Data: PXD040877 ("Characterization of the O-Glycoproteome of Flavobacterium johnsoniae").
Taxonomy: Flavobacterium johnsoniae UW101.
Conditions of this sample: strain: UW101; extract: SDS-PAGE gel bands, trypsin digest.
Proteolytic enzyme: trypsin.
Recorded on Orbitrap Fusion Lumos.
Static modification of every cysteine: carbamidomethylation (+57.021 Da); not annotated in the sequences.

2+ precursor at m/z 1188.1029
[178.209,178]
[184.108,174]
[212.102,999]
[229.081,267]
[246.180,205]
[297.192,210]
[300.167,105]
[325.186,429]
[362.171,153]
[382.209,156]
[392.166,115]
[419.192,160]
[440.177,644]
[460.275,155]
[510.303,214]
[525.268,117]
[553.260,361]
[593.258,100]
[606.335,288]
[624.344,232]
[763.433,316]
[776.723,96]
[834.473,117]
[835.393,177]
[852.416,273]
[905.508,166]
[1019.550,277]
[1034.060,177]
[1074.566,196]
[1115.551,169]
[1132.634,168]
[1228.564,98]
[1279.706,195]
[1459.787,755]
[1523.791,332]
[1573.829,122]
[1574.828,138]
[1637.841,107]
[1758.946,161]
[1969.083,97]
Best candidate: (+26)-SDPNIGKNPM(ox)FLNAAGVFDVVK (0.85)
Calculated monoisotopic mass: 2374.1991 Da | Error: -3.3 ppm | Share of listed intensity explained: 82% | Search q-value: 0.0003 | Source protein: Periplasmic chaperone PpiD (Fjoh_1415, A5FK18) | Position in protein: 111-132 | Measured neutral mass: 2374.191 Da | Residues whose order the peaks leave open: S1-D2, P3-N4, G6-K7, P9-M10, G16-F18, D19-V20, V21-K22
Annotation: [(246.180, "y2 +VK"), (460.275, "y4 +DV"), (763.433, "y7 +GVF"), (834.473, "y8 +A"), (905.508, "y9 +A"), (1019.550, "y10 +N"), (1132.634, "y11 +L"), (1279.706, "y12 +F"), (1523.791, "y14 +PM(ox)"), (1637.841, "y15 +N"), (229.081, "b2 +(+26)-SD"), (440.177, "b4 +PN"), (553.260, "b5 +I"), (852.416, "b8 +GKN"), (1459.787, "y14-CH4SO"), (1573.829, "y15-CH4SO"), (1758.946, "y17-CH4SO"), (593.258, "b6-NH3"), (525.268, "a5"), (184.108, "internal PN-CO"), (212.102, "internal PN"), (300.167, "internal GKN"), (325.186, "internal PNI"), (362.171, "internal VFD"), (382.209, "internal PNIG"), (392.166, "internal PM(ox)F"), (419.192, "internal GVFD"), (510.303, "internal PNIGK"), (624.344, "internal PNIGKN"), (1574.828, "y15-CH4SO isotope")]